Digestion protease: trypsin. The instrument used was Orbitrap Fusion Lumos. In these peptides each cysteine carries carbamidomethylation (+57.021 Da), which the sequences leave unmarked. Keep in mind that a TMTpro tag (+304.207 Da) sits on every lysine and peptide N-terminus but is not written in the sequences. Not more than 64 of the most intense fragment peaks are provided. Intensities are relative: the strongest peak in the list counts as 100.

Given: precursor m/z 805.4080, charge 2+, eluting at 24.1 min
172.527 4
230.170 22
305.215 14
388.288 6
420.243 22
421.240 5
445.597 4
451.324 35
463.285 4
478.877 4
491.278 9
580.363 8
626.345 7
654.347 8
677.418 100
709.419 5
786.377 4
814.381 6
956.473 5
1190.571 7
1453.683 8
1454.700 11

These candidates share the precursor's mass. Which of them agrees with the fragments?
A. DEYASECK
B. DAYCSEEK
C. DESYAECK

The answer is DAYCSEEK, option B. b and y ions matched: 3 for A, 9 for B and 3 for C.

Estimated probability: 99%
Peak labels: 451.32 -> y1 +K, 580.36 -> y2 +E, 709.42 -> y3 +E, 956.47 -> y5 +CS, 1190.57 -> y7 +AY, 420.24 -> b1 +D, 491.28 -> b2 +A, 654.35 -> b3 +Y, 814.38 -> b4 +C, 463.29 -> a2, 626.35 -> a3, 786.38 -> a4, 305.22 -> whole tag